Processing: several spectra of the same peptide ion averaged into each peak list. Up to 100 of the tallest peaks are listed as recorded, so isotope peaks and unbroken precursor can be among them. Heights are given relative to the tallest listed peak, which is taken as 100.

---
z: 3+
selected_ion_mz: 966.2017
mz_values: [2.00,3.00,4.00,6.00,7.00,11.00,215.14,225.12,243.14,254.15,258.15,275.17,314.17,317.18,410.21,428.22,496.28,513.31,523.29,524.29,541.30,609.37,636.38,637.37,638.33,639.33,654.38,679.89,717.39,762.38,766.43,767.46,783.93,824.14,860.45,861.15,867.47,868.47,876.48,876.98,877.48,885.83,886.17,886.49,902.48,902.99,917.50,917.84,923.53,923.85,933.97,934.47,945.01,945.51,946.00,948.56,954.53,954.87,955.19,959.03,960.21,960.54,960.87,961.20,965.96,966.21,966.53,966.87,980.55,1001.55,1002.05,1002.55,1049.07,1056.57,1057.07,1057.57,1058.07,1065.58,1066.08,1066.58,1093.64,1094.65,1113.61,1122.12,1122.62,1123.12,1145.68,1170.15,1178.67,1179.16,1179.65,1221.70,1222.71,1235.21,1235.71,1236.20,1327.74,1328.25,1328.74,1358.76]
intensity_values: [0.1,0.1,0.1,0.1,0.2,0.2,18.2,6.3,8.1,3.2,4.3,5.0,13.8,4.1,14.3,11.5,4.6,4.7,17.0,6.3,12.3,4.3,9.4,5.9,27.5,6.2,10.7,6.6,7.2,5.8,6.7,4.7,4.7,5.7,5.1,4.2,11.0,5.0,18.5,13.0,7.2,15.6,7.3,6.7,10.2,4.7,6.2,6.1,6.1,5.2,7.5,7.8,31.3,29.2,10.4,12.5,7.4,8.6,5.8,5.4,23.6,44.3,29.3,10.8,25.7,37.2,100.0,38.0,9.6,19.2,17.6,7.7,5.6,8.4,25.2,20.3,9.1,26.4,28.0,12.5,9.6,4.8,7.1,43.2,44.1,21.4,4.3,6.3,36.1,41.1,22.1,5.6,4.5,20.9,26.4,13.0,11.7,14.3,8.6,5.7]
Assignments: 275.17 y(2)+ +QK | 638.33 y(5)+ +PEH | 766.43 y(6)+ +K | 867.47 y(7)+ +T | 980.55 y(8)+ +L | 1093.64 y(9)+ +L | 1221.70 y(10)+ +Q | 1358.76 y(11)+ +H | 679.89 y(11)++ | 783.93 y(13)++ +HA | 876.48 y(15)++ +GQ | 945.01 y(16)++ +H | 1001.55 y(17)++ +I | 1065.58 y(18)++ +Q | 1122.12 y(19)++ +I | 1235.21 y(21)++ +LL | 1327.74 y(23)++ +GQ | 243.14 b(2)+ +EL | 428.22 b(4)+ +GQ | 541.30 b(5)+ +L | 654.38 b(6)+ +L | 767.46 b(7)+ +I | 1145.68 b(10)+ +QIH | 902.48 b(16)++ | 959.03 b(17)++ +L | 1178.67 b(21)++ | 258.15 y(2)-NH3+ | 1056.57 y(18)-H2O++ | 1113.61 y(19)-NH3++ | 225.12 b(2)-H2O+ | 410.21 b(4)-H2O+ | 523.29 b(5)-H2O+ | 636.38 b(6)-H2O+ | 637.37 b(6)-NH3+ | 1170.15 b(21)-NH3++ | 215.14 a(2)+ | 513.31 a(5)+ | 960.21 prec-H2O+++ | 966.21 prec+++ | 524.29 b(5)-H2O+ iso1 | 639.33 y(5)+ iso1 | 868.47 y(7)+ iso1 | 876.98 y(15)++ iso1 | 877.48 y(15)++ iso2 | 902.99 b(16)++ iso1 | 945.51 y(16)++ iso1 | 946.00 y(16)++ iso2 | 960.54 prec-H2O+++ iso1 | 960.87 prec-H2O+++ iso2 | 961.20 prec-H2O+++ iso3 | 966.53 prec+++ iso1 | 966.87 prec+++ iso2 | 1002.05 y(17)++ iso1 | 1002.55 y(17)++ iso2 | 1066.08 y(18)++ iso1 | 1066.58 y(18)++ iso2 | 1094.65 y(9)+ iso1 | 1122.62 y(19)++ iso1 | 1123.12 y(19)++ iso2 | 1179.16 b(21)++ iso1 | 1179.65 b(21)++ iso2 | 1222.71 y(10)+ iso1 | 1235.71 y(21)++ iso1 | 1236.20 y(21)++ iso2 | 1328.25 y(23)++ iso1 | 1328.74 y(23)++ iso2
Peptide call: ELGQLLIQIHGQHAHQLLTKPEHQK (prob. 0.99)
Modified residues: none | Chemical formula: C129H210N40O36 | Explained intensity: 82% | Bond coverage: 18 of 24 | Residues whose order the peaks leave open: E1-L2, G3-Q4, G11-Q12, H13-A14, E22-H23, Q24-K25

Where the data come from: The sample originates from Escherichia coli. The technique used to fragment the peptides was HCD.